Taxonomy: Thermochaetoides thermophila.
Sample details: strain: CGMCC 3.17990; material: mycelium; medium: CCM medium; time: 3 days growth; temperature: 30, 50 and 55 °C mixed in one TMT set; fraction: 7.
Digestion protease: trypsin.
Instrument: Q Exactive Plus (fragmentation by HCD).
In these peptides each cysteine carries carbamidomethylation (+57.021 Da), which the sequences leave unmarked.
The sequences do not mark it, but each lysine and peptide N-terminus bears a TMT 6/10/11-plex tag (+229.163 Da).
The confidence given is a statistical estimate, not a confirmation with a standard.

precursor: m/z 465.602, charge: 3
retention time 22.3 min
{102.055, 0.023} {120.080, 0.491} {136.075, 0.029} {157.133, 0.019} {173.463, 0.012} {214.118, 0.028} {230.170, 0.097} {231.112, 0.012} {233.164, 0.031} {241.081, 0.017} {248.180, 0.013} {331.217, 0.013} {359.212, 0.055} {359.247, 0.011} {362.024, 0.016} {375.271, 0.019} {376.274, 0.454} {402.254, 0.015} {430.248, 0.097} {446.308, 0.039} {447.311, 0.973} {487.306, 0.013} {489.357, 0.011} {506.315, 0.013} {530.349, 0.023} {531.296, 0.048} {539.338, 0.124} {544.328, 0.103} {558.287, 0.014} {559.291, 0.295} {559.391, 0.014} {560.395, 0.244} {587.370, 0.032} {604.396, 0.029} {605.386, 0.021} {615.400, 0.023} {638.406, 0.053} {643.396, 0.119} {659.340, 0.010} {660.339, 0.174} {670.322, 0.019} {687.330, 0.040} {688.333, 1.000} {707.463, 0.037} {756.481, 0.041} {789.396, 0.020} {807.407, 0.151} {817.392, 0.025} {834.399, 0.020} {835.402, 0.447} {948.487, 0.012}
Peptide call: EAEEFLAK (99%)
Mods: only the fixed ones
Elemental formula: C58[13C]8H105N11[15N]2O19
Share of listed intensity explained: 83%
Protein match: Clathrin light chain (CTHT_0067810, G0SGW5)
Residues the ladder does not order: none
Peak identities: 688.333 b4 | 447.311 y2 | 120.080 immonium F | 376.274 y1 | 835.402 b5 | 559.291 b3 | 560.395 y3 | 660.339 a4 | 807.407 a5 | 230.170 whole tag | 430.248 b2 | 359.212 b1 | 531.296 a3 | 707.463 y4 | 817.392 b5-18 | 102.055 immonium E | 670.322 b4-18 | 402.254 a2 | 331.217 a1 | 948.487 b6 | 359.247 y1-17